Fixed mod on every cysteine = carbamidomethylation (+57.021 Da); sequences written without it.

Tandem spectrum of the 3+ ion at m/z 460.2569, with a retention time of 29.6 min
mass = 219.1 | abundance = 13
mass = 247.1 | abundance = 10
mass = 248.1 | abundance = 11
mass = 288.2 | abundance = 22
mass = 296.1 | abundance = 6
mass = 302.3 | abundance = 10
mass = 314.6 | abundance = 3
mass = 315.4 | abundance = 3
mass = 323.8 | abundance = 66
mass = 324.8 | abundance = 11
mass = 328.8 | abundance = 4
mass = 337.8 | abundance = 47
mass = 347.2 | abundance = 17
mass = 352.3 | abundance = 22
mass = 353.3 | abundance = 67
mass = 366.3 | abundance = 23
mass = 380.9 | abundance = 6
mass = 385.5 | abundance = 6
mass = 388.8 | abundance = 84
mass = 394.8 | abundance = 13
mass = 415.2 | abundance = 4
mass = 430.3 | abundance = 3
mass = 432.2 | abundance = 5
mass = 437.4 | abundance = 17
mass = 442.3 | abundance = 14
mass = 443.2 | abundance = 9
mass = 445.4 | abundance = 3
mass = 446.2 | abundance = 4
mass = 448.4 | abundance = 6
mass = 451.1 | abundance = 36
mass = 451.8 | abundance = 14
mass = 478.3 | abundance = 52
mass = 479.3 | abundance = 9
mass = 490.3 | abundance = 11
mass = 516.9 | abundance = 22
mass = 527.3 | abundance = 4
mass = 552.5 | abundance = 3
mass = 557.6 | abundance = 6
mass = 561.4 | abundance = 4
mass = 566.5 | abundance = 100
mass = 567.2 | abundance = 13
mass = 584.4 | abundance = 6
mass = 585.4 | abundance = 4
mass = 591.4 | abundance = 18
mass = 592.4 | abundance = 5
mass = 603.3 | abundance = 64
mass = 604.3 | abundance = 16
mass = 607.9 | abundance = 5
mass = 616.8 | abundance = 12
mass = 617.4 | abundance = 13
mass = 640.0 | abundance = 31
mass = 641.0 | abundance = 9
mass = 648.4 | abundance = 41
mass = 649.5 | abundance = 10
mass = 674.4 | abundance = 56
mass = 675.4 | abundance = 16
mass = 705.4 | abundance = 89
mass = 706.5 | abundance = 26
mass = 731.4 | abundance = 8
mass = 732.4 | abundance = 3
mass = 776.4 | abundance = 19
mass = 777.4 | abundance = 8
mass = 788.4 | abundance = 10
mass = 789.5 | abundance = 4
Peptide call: FRDALAGGLMVTK, probability 99%
Calculated mass: 1377.7439 Da; Error: +3.6 ppm; Matched intensity: 74%; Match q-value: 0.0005; Source protein: Transcriptional regulator MraZ (mraZ, P9WJN9); Protein positions: 22-34; Precursor neutral mass: 1377.749 Da
Annotated peaks: y2 248.1, y5^2 296.1, b5^2 302.3, b6^2 337.8, y3 347.2, y7^2 353.3, b7^2 366.3, y8^2 388.8, b8^2 394.8, b9-H2O^2 442.3, y9^2 445.4, b9^2 451.1, y4 478.3, y4 iso1 479.3, b4 490.3, b10^2 516.9, b11^2 566.5, y5 591.4, y5 iso1 592.4, b5 603.3, b5 iso1 604.3, b12^2 or y12^2 616.8, y6 648.4, y6 iso1 649.5, b6 674.4, b6 iso1 675.4, y7 705.4, y7 iso1 706.5, b7 731.4, b7 iso1 732.4, y8 776.4, y8 iso1 777.4, b8 788.4, b8 iso1 789.5

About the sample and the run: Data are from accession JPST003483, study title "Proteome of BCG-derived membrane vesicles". Derived from Mycobacterium tuberculosis variant bovis BCG. Vesicle proteins (10 µg) separated by 12% SDS-PAGE, Coomassie stained, 4 gel pieces per lane excised, reduced, alkylated, trypsin in-gel digested; nanoLC-MS/MS on Orbitrap Velos Pro with Advance UHPLC. Conditions of this sample: strain: BCG; material: membrane vesicles; extract: SDS-PAGE in-gel tryptic digest. Protein cleavage by trypsin. The instrument in this experiment was LTQ Orbitrap Velos Pro. The fragment scans are low resolution (about ±0.5 m/z).